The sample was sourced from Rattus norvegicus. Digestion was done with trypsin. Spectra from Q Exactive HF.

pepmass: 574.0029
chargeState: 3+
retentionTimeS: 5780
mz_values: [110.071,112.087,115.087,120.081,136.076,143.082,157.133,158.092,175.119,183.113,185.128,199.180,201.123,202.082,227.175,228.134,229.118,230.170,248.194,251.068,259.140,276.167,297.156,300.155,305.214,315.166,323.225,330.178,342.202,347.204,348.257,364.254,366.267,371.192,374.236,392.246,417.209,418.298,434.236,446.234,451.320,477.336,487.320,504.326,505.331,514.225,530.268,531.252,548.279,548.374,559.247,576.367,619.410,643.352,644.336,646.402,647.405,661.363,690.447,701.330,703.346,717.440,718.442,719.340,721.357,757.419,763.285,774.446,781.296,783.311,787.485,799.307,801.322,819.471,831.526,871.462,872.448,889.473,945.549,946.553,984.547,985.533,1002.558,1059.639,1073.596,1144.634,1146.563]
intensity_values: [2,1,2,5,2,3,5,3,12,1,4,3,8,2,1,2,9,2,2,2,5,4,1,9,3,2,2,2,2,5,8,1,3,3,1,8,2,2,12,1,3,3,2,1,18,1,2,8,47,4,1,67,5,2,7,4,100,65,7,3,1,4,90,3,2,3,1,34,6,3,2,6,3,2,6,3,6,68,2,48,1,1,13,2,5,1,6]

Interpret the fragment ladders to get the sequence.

Taking the precursor at m/z 574.0029 with its charge of 3+, we get a neutral mass of 1718.987 Da.

Start at 19.018 (water plus a proton) and follow the y series from the C-terminus:
y1 175.119: +156.101 = R
y2 276.167: +101.048 = T
y3 347.204: +71.037 = A
y4 434.236: +87.032 = S
y5 548.279: +114.043 = N
y6 661.363: +113.084 = L/I
y7 774.446: +113.083 = L/I
y8 889.473: +115.027 = D
y9 1002.558: +113.085 = L/I
y10 1073.596: +71.038 = A
y11 1144.634: +71.038 = A
Final y -> MH+: 575.36 = a gap, left open

b series read N-terminus first; origin at a proton (1.007):
b1 392.246: +391.239 = S with the terminal +304.21
b2 505.331: +113.085 = L/I
b3 576.367: +71.036 = A
b4 647.405: +71.038 = A
b5 718.442: +71.037 = A
b6 831.526: +113.084 = L/I
b7 946.553: +115.027 = D
b8 1059.639: +113.086 = L/I

(+304.21)-SLAAALDILNSATR matches; calculated mass 1718.985 Da. These steps cannot tell L from I.

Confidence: secure, 99%
Labelled peaks:
112.087: Imm-R-NH3
115.087: int AA-CO
143.082: int AA
157.133: int LA-CO
158.092: y1-NH3
175.119: y1
185.128: int LA
199.180: int IL-CO
201.123: int LD-CO
202.082: int NS
227.175: int IL
228.134: int LN
229.118: int LD
259.140: y2-NH3
276.167: y2
297.156: int LNS-H2O
300.155: int ALD
305.214: intact tag
315.166: int LNS
330.178: y3-NH3
342.202: int LDI
347.204: y3
364.254: a1
371.192: int AALD
392.246: b1
417.209: y4-NH3
434.236: y4
477.336: a2
487.320: b2-H2O
505.331: b2
530.268: y5-H2O
531.252: y5-NH3
548.279: y5
548.374: a3
576.367: b3
619.410: a4
643.352: y6-H2O
644.336: y6-NH3
647.405: b4
661.363: y6
690.447: a5
718.442: b5
757.419: y7-NH3
774.446: y7
831.526: b6
871.462: y8-H2O
872.448: y8-NH3
889.473: y8
946.553: b7
984.547: y9-H2O
985.533: y9-NH3
1002.558: y9
1059.639: b8
1073.596: y10
1144.634: y11